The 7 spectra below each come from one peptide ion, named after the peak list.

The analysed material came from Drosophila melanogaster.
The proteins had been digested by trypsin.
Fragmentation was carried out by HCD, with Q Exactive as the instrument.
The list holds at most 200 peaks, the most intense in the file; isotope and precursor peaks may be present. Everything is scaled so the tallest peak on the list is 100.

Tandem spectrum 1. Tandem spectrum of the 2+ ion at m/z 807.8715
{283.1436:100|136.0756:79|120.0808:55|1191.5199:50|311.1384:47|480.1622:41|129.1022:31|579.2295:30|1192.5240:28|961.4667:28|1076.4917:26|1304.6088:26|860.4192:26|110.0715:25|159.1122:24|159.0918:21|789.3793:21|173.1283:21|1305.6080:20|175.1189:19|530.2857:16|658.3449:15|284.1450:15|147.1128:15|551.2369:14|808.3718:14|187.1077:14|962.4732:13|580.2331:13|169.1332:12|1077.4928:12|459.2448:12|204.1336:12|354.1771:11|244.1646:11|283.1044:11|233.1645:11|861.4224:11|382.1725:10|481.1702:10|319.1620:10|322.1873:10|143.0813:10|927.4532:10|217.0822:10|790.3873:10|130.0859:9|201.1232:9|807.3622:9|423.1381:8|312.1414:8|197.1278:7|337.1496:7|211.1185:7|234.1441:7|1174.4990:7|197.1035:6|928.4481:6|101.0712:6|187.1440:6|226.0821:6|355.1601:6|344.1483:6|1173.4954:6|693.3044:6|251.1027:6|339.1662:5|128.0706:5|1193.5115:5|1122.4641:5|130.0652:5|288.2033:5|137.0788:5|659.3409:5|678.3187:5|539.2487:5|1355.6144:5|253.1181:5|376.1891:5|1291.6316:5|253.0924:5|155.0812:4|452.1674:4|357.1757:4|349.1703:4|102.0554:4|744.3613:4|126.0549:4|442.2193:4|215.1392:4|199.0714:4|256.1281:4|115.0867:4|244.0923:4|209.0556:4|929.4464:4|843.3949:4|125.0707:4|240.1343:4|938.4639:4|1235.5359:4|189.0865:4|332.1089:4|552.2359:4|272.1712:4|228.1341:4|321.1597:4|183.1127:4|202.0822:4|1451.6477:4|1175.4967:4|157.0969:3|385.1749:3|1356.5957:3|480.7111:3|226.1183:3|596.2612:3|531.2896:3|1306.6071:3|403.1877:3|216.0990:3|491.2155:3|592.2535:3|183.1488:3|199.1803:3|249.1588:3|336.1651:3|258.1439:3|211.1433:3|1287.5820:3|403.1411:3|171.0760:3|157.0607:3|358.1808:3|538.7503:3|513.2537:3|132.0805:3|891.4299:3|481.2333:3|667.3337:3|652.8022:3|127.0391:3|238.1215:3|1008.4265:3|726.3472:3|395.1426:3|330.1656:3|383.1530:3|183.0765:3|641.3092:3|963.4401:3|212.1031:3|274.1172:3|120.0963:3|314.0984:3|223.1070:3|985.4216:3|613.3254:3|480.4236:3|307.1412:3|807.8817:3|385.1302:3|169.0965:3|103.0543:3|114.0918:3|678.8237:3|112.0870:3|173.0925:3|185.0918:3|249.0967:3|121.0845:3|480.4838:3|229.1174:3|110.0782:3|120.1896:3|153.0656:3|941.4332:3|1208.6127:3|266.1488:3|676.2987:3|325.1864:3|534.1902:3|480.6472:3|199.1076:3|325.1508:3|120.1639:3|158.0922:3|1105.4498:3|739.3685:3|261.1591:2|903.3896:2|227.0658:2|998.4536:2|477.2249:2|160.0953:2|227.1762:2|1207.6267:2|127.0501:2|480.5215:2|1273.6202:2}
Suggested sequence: YFIDDTAMQAHFR
Certainty: 99%
Measured neutral mass: 1613.728 Da
Fragment matches:
m/z 101.0712: imm Q
m/z 110.0715: imm H
m/z 112.0870: imm R-NH3
m/z 120.0808: imm F
m/z 136.0756: imm Y
m/z 137.0788: imm Y M+1
m/z 155.0812: TA-H2O internal
m/z 158.0922: y1-NH3
m/z 173.0925: TA internal
m/z 175.1189: y1
m/z 189.0865: DT-CO internal
m/z 199.0714: DT-H2O internal
m/z 201.1232: ID-CO internal
m/z 217.0822: DT internal
m/z 229.1174: ID internal
m/z 233.1645: FI-CO internal
m/z 261.1591: FI internal
m/z 283.1436: a2
m/z 284.1450: a2 M+1
m/z 311.1384: b2
m/z 312.1414: b2 M+1
m/z 314.0984: DDT-H2O internal
m/z 322.1873: y2
m/z 332.1089: DDT internal
m/z 376.1891: FID internal
m/z 442.2193: y3-NH3
m/z 459.2448: y3
m/z 481.2333: y8 2+
m/z 491.2155: FIDD internal
m/z 513.2537: y4-NH3
m/z 530.2857: y4
m/z 531.2896: y4 M+1
m/z 538.7503: y9 2+
m/z 539.2487: b4
m/z 596.2612: y10 2+
m/z 641.3092: y5-NH3
m/z 652.8022: y11 2+
m/z 658.3449: y5
m/z 726.3472: y12 2+
m/z 789.3793: y6
m/z 790.3873: y6 M+1
m/z 843.3949: y7-NH3
m/z 860.4192: y7
m/z 861.4224: y7 M+1
m/z 961.4667: y8
m/z 962.4732: y8 M+1
m/z 1076.4917: y9
m/z 1077.4928: y9 M+1
m/z 1174.4990: y10-NH3
m/z 1175.4967: y10-NH3 M+1
m/z 1191.5199: y10
m/z 1192.5240: y10 M+1
m/z 1287.5820: y11-NH3
m/z 1304.6088: y11
m/z 1305.6080: y11 M+1
m/z 1306.6071: y11 M+2

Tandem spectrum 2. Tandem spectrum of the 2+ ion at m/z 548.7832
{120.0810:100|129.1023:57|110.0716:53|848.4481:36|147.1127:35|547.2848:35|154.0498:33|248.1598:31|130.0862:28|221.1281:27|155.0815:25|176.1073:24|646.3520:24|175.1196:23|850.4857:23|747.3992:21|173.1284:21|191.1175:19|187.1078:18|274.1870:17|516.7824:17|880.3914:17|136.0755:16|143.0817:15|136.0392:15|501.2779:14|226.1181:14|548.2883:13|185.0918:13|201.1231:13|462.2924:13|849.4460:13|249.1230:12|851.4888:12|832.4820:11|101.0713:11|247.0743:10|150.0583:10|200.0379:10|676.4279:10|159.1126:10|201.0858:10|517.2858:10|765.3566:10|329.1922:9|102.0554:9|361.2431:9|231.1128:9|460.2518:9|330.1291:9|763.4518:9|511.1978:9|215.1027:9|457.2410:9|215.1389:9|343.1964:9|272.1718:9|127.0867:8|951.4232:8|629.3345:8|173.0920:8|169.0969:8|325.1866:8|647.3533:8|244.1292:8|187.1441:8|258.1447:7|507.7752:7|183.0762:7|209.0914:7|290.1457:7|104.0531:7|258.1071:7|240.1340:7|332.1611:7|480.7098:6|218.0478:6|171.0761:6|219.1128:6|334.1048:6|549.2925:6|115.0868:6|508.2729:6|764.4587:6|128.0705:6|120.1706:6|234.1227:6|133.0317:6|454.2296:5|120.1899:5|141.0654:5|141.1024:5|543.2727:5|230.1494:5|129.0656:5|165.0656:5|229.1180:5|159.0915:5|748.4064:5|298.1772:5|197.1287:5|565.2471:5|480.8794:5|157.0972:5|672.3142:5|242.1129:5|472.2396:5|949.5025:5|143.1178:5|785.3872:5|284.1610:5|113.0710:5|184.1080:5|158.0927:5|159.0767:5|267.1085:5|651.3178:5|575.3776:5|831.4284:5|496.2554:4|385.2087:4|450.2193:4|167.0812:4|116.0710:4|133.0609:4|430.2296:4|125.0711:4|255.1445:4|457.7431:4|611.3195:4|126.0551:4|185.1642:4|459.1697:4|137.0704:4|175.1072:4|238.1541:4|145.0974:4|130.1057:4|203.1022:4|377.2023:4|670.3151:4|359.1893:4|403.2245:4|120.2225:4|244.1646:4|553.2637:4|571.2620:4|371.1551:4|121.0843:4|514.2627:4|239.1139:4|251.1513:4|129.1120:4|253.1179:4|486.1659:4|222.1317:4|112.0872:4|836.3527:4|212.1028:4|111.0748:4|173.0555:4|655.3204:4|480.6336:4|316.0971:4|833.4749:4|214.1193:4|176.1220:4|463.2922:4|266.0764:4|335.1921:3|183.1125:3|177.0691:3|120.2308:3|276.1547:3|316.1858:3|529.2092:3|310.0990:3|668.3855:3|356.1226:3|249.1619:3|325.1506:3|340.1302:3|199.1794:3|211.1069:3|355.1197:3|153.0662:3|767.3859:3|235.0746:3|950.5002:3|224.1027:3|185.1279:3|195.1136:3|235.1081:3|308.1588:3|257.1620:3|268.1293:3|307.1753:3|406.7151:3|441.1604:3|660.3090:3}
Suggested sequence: FTTTVSGEVR
Certainty: 99%
Measured neutral mass: 1095.552 Da
Fragment matches:
m/z 102.0554: imm E
m/z 112.0872: imm R-NH3
m/z 120.0810: imm F
m/z 129.1120: imm R
m/z 158.0927: y1-NH3
m/z 175.1196: y1
m/z 176.1220: y1 M+1
m/z 221.1281: a2
m/z 222.1317: a2 M+1
m/z 226.1181: VSG-H2O internal
m/z 231.1128: b2-H2O
m/z 244.1292: VSG internal
m/z 249.1230: b2
m/z 257.1620: y2-NH3
m/z 274.1870: y2
m/z 332.1611: b3-H2O
m/z 460.2518: y4
m/z 646.3520: y6
m/z 647.3533: y6 M+1
m/z 747.3992: y7
m/z 748.4064: y7 M+1
m/z 831.4284: y8-NH3
m/z 848.4481: y8
m/z 849.4460: y8 M+1
m/z 949.5025: y9
m/z 950.5002: y9 M+1

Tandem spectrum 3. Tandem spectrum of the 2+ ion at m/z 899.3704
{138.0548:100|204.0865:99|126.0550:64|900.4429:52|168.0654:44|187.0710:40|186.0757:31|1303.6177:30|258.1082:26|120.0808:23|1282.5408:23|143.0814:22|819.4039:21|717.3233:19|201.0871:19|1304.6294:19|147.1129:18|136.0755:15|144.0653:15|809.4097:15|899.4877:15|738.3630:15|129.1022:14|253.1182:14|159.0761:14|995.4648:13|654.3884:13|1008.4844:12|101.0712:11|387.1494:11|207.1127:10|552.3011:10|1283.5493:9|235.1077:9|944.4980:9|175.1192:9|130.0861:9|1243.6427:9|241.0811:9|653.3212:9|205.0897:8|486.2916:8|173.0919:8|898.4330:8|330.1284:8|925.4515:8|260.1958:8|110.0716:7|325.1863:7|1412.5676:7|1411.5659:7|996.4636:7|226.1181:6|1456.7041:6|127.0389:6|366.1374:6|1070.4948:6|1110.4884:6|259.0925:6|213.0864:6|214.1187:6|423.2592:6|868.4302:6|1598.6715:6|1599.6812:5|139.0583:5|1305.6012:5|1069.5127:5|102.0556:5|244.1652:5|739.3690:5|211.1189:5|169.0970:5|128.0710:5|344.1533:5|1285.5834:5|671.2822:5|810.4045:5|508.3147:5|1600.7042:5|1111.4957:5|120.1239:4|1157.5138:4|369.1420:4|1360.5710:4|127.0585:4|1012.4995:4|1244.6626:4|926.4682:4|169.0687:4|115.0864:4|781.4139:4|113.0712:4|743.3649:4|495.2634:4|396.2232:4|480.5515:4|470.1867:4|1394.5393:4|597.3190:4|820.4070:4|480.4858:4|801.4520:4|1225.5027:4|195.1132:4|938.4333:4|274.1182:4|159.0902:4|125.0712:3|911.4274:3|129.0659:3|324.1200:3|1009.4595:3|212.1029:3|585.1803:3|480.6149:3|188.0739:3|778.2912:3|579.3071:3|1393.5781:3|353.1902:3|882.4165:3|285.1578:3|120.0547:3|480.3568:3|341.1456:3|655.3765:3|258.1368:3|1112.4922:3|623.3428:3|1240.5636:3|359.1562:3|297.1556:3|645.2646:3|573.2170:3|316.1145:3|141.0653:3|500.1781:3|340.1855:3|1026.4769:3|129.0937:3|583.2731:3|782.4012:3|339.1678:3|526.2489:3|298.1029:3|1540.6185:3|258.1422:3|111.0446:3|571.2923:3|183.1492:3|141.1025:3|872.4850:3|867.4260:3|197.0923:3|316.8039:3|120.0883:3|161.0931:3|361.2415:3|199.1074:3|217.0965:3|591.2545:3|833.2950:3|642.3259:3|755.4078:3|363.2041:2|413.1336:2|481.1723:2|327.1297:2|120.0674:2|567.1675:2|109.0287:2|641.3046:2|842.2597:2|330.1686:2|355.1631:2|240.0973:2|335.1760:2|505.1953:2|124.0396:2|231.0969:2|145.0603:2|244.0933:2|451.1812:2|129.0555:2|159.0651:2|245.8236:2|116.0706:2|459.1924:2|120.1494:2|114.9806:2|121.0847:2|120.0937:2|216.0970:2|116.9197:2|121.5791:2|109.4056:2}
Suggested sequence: DAAEEGDDGEAGEEYLK
Certainty: 99%
Measured neutral mass: 1796.726 Da
Fragment matches:
m/z 102.0556: imm E
m/z 129.1022: y1-H2O
m/z 130.0861: y1-NH3
m/z 136.0755: imm Y
m/z 147.1129: y1
m/z 159.0761: a2
m/z 187.0710: b2
m/z 188.0739: b2 M+1
m/z 240.0973: b3-H2O
m/z 258.1082: b3
m/z 260.1958: y2
m/z 298.1029: EEG-H2O internal
m/z 316.1145: EEG internal
m/z 330.1284: AEE internal
m/z 359.1562: a4
m/z 369.1420: b4-H2O
m/z 387.1494: b4
m/z 423.2592: y3
m/z 552.3011: y4
m/z 573.2170: b6
m/z 738.3630: y6
m/z 739.3690: y6 M+1
m/z 809.4097: y7
m/z 938.4333: y8
m/z 995.4648: y9
m/z 996.4636: y9 M+1
m/z 1110.4884: y10
m/z 1111.4957: y10 M+1
m/z 1112.4922: y10 M+2
m/z 1225.5027: y11
m/z 1282.5408: y12
m/z 1283.5493: y12 M+1
m/z 1393.5781: y13-H2O
m/z 1394.5393: y13-NH3
m/z 1411.5659: y13
m/z 1412.5676: y13 M+1
m/z 1540.6185: y14

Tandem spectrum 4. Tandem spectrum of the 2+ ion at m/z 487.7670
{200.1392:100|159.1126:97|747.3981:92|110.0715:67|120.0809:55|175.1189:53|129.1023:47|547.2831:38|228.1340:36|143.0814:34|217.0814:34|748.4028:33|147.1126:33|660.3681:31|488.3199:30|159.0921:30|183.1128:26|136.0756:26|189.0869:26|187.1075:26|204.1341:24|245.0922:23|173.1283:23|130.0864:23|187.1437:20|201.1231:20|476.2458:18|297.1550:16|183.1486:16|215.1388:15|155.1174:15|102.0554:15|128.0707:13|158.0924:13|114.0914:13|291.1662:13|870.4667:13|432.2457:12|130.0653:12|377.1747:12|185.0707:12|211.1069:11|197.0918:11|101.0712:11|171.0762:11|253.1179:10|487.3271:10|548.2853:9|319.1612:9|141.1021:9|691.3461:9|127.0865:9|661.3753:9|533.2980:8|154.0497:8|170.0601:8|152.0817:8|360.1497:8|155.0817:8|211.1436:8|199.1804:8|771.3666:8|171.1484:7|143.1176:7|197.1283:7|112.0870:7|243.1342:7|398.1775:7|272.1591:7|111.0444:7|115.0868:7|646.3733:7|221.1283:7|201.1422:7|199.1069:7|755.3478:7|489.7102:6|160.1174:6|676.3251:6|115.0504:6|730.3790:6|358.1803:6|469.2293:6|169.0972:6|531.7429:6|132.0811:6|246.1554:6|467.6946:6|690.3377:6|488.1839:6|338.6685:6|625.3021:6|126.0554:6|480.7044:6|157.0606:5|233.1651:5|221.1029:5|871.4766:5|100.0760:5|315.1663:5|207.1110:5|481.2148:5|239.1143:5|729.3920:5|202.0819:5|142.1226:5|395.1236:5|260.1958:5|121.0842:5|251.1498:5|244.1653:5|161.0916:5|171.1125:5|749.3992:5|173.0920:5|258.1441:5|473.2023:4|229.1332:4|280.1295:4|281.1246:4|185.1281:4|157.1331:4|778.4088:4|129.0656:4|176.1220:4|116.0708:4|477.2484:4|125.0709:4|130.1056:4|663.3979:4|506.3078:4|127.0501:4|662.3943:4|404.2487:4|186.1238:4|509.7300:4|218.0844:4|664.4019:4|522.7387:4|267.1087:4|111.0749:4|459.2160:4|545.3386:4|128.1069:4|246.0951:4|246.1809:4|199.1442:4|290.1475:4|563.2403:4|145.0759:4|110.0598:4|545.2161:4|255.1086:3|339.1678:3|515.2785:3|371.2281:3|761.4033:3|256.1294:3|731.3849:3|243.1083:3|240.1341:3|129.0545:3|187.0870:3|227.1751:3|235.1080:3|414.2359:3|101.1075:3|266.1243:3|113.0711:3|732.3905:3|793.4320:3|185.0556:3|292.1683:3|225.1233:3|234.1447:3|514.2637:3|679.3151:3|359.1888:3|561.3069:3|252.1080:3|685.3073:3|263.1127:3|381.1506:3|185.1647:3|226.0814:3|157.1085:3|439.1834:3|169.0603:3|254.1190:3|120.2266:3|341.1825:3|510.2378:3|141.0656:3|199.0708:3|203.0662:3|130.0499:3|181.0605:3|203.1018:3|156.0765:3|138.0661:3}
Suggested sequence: NLSLAVSDR
Certainty: 99%
Measured neutral mass: 973.519 Da
Fragment matches:
m/z 112.0870: imm R-NH3
m/z 157.1085: y1-H2O
m/z 158.0924: y1-NH3
m/z 175.1189: y1
m/z 176.1220: y1 M+1
m/z 200.1392: a2
m/z 201.1422: a2 M+1
m/z 211.1069: b2-NH3
m/z 228.1340: b2
m/z 240.1341: AVS-H2O internal
m/z 258.1441: AVS internal
m/z 272.1591: SLA internal
m/z 290.1475: y2
m/z 297.1550: b3-H2O
m/z 315.1663: b3
m/z 360.1497: y3-NH3
m/z 371.2281: SLAV internal
m/z 377.1747: y3
m/z 459.2160: y4-NH3
m/z 476.2458: y4
m/z 477.2484: y4 M+1
m/z 547.2831: y5
m/z 548.2853: y5 M+1
m/z 660.3681: y6
m/z 661.3753: y6 M+1
m/z 729.3920: y7-H2O
m/z 730.3790: y7-NH3
m/z 731.3849: y7-NH3 M+1
m/z 732.3905: y7-NH3 M+2
m/z 747.3981: y7
m/z 748.4028: y7 M+1
m/z 749.3992: y7 M+2

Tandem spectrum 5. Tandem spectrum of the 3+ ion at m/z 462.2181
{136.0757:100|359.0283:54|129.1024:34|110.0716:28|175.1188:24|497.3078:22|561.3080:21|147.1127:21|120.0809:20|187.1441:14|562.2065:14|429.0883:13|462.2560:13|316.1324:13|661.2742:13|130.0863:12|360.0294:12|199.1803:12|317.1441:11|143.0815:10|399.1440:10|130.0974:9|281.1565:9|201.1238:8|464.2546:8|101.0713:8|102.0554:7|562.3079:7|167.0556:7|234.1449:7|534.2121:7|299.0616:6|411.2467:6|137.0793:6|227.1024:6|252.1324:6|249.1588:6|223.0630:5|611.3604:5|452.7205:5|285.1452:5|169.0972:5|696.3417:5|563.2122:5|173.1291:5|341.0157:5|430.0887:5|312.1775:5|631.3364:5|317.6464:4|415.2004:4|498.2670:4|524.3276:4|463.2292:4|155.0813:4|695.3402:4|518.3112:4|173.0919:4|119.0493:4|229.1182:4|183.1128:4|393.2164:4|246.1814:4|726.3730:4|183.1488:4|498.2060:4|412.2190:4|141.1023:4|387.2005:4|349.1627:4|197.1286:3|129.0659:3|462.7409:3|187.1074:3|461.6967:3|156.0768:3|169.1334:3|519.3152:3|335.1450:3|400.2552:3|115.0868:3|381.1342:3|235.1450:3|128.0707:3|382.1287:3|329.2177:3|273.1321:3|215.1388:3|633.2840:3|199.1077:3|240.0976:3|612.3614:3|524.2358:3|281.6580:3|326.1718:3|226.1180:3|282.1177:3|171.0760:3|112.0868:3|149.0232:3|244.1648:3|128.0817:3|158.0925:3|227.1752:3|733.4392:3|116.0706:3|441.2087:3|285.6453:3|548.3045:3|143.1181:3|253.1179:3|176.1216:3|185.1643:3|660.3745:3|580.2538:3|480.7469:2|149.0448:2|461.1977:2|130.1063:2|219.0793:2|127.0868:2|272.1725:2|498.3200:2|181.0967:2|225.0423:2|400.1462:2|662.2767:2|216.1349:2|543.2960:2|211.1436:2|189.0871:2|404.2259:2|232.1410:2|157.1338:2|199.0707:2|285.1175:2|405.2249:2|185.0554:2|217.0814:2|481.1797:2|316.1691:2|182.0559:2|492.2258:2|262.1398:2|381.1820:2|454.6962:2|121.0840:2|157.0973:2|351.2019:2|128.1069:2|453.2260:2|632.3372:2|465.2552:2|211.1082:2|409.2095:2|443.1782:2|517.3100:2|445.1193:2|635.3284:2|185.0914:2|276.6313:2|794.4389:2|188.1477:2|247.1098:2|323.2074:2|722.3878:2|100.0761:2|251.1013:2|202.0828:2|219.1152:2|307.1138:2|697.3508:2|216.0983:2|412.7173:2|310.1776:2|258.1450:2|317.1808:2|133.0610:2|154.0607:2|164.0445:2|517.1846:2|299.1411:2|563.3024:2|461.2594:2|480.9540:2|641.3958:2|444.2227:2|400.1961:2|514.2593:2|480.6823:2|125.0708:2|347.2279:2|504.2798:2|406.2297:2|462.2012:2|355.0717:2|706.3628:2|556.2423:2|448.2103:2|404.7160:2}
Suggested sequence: M[+15.9949]NHYVYPAM[+15.9949]VK
Certainty: 99%
Measured neutral mass: 1383.632 Da
Fragment matches:
m/z 110.0716: imm H
m/z 129.1024: y1-H2O
m/z 130.0863: y1-NH3
m/z 130.1063: y1-H2O M+1
m/z 136.0757: imm Y
m/z 137.0793: imm Y M+1
m/z 147.1127: y1
m/z 246.1814: y2
m/z 249.1588: y5-CH4SO 2+
m/z 281.1565: y5 2+
m/z 281.6580: y5 2+ M+1
m/z 316.1324: PAM[+15.9949] internal
m/z 329.2177: y3-CH4SO
m/z 335.1450: b3-CH4SO
m/z 381.1342: b3-H2O
m/z 393.2164: y3
m/z 399.1440: b3
m/z 400.1462: b3 M+1
m/z 400.1961: HYV internal
m/z 400.2552: y4-CH4SO
m/z 412.2190: y7 2+
m/z 412.7173: y7 2+ M+1
m/z 415.2004: PAM[+15.9949]V internal
m/z 464.2546: y4
m/z 465.2552: y4 M+1
m/z 497.3078: y5-CH4SO
m/z 498.2060: b4-CH4SO
m/z 534.2121: a4
m/z 561.3080: y5
m/z 562.2065: b4
m/z 562.3079: y5 M+1
m/z 563.2122: b4 M+1
m/z 633.2840: a5
m/z 660.3745: y6-CH4SO
m/z 661.2742: b5
m/z 662.2767: b5 M+1

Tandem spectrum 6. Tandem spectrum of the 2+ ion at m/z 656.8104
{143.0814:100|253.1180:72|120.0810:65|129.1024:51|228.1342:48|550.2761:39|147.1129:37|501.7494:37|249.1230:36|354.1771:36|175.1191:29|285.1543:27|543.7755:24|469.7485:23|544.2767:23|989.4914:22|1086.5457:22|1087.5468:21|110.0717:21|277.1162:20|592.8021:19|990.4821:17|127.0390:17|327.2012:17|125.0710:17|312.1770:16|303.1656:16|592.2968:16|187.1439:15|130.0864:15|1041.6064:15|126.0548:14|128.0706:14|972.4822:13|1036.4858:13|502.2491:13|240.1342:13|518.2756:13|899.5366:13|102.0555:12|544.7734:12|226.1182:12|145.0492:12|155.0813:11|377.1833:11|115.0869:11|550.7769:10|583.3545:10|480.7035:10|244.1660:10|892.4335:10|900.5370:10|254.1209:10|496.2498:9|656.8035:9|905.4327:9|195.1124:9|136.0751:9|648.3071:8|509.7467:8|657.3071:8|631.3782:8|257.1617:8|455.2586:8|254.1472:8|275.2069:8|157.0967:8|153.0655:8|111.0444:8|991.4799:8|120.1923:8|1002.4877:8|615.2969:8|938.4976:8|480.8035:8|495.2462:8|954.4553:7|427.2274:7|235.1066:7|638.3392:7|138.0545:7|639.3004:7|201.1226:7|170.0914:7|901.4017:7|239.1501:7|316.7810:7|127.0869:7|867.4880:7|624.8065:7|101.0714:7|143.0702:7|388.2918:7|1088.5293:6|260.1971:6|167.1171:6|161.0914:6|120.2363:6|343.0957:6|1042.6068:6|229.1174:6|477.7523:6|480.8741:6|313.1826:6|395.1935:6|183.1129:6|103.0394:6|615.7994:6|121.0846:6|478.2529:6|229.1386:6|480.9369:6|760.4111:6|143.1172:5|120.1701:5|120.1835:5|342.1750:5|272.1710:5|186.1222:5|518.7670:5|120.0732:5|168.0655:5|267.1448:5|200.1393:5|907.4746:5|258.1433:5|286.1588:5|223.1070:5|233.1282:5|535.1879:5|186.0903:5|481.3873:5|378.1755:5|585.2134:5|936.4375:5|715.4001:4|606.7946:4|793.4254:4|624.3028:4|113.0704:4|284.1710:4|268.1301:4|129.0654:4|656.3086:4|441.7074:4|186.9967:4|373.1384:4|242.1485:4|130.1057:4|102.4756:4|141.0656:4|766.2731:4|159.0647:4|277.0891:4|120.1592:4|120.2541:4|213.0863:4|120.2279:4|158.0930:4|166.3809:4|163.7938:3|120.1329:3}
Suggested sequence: FEEM[+15.9949]EDQLKK
Certainty: 99%
Measured neutral mass: 1311.606 Da
Fragment matches:
m/z 101.0714: imm Q
m/z 102.0555: imm E
m/z 120.0810: imm F
m/z 129.1024: y1-H2O
m/z 130.0864: y1-NH3
m/z 130.1057: y1-H2O M+1
m/z 147.1129: y1
m/z 249.1230: a2
m/z 275.2069: y2
m/z 277.1162: b2
m/z 388.2918: y3
m/z 509.7467: y8-H2O 2+
m/z 535.1879: b4-H2O
m/z 624.8065: precursor-CH4SO 2+
m/z 631.3782: y5
m/z 648.3071: precursor-NH3 2+
m/z 656.8035: precursor 2+
m/z 657.3071: precursor 2+ M+1
m/z 760.4111: y6
m/z 1036.4858: y8

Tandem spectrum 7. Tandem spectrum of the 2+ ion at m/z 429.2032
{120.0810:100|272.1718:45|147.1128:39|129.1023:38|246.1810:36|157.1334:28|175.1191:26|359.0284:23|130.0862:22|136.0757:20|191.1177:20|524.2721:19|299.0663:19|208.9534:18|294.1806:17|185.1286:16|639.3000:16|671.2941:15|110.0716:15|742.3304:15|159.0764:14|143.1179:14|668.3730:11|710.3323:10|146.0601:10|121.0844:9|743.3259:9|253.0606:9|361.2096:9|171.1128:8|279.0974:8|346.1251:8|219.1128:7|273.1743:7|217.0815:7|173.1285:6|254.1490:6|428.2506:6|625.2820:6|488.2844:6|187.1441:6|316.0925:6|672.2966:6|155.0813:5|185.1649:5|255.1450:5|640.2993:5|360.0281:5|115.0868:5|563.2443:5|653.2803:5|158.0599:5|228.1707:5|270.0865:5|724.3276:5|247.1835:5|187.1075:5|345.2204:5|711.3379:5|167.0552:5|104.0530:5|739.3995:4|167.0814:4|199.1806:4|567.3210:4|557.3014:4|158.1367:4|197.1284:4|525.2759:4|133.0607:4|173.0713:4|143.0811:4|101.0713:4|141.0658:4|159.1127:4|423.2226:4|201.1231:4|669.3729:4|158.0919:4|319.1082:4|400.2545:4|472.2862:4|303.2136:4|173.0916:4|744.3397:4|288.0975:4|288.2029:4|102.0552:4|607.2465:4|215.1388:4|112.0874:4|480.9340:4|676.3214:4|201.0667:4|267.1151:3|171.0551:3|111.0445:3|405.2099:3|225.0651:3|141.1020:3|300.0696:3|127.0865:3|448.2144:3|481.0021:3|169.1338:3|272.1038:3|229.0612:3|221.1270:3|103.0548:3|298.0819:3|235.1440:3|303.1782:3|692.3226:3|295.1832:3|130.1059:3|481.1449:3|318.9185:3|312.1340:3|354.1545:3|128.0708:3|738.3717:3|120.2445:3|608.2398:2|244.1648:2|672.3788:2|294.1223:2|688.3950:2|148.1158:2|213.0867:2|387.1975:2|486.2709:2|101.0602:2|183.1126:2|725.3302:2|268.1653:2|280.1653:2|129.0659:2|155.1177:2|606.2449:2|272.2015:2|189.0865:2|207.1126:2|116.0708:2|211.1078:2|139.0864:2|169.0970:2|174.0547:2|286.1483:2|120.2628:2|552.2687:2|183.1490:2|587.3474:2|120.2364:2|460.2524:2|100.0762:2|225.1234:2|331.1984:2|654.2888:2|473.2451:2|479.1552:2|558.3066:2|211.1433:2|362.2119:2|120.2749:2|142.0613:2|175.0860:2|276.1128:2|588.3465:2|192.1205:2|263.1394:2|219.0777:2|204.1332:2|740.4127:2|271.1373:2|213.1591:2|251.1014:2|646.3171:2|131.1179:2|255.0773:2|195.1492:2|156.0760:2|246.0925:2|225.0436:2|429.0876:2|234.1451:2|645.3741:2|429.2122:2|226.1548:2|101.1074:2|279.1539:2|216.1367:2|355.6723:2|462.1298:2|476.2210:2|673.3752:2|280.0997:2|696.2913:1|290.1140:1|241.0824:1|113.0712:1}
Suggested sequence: FASEEFK
Certainty: 90%
Measured neutral mass: 856.392 Da
Fragment matches:
m/z 101.1074: imm K
m/z 102.0552: imm E
m/z 120.0810: imm F
m/z 129.1023: y1-H2O
m/z 130.0862: y1-NH3
m/z 130.1059: y1-H2O M+1
m/z 147.1128: y1
m/z 148.1158: y1 M+1
m/z 191.1177: a2
m/z 192.1205: a2 M+1
m/z 219.1128: b2
m/z 294.1806: y2
m/z 295.1832: y2 M+1
m/z 346.1251: SEE internal
m/z 355.6723: y6 2+
m/z 405.2099: y3-H2O
m/z 423.2226: y3
m/z 552.2687: y4
m/z 639.3000: y5
m/z 640.2993: y5 M+1
m/z 692.3226: y6-H2O
m/z 710.3323: y6
m/z 711.3379: y6 M+1